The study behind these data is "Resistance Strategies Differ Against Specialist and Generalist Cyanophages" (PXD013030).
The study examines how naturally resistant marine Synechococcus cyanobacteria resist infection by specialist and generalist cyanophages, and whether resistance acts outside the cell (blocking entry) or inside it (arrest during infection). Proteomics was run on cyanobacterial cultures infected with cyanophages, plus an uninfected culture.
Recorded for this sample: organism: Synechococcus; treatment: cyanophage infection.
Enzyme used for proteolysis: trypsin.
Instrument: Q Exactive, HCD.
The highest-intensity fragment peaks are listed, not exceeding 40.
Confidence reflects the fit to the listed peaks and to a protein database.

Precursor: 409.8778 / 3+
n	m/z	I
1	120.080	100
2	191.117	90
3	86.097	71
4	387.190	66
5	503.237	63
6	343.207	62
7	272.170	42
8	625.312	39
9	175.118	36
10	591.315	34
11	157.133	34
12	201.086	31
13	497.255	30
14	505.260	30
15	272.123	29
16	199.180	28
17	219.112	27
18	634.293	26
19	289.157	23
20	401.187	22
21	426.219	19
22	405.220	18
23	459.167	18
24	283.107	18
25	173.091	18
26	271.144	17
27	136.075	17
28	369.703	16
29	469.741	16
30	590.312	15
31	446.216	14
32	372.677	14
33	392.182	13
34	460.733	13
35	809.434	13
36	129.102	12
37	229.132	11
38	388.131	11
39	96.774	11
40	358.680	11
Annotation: 175.118 -> y1 +R | 426.219 -> y4 +HGG | 497.255 -> y5 +A | 625.312 -> y6 +Q | 369.703 -> y7++ +I | 809.434 -> y8 +A | 405.220 -> y8++ | 469.741 -> y9++ +E | 505.260 -> y10++ +A | 219.112 -> b2 +AF | 460.733 -> y9-H2O++ | 191.117 -> a2 | 173.091 -> internal-AE-CO | 201.086 -> internal-AE | 272.123 -> internal-AEA | 86.097 -> immonium L/I | 120.080 -> immonium F
Putative peptide: AFAEAIQAHGGR
Match confidence: 0.99
Chemical formula: C53H82N18O16; Calculated mass: 1226.6156 Da; Error: -3.3 ppm; Order not fixed by the main ion series: A1-F2, H9-G11